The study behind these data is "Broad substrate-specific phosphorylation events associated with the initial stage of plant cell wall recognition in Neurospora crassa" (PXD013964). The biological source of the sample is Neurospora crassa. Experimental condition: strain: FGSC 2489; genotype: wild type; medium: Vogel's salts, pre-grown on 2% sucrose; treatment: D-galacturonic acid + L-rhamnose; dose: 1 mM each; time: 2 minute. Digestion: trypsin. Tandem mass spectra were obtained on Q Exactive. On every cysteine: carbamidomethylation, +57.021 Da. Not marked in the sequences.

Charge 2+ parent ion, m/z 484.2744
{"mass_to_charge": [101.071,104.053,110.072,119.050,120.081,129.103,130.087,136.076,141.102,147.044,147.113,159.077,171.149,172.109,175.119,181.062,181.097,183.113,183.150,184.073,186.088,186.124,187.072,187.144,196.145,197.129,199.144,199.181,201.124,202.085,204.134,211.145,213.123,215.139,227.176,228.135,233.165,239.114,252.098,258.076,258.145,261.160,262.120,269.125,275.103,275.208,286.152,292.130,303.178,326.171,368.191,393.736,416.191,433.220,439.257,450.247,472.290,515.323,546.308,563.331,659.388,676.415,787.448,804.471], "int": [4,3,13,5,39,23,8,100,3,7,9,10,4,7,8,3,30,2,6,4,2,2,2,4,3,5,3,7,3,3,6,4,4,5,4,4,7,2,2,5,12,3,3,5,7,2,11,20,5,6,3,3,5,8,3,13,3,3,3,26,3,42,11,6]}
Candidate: YQILFNR(me)
Match confidence: moderate, 80%
Other possibilities: none close
Observed mass: 966.534 Da
Labelled peaks: 303.178 [y2], 450.247 [y3], 563.331 [y4], 676.415 [y5], 804.471 [y6], 292.130 [b2], 172.109 [y1-17], 286.152 [y2-17], 433.220 [y3-17], 546.308 [y4-17], 659.388 [y5-17], 787.448 [y6-17], 275.103 [b2-17], 199.181 [int. IL-28], 227.176 [int. IL], 233.165 [int. LF-28], 261.160 [int. LF], 262.120 [int. FN], 101.071 [immonium Q], 120.081 [immonium F], 136.076 [immonium Y]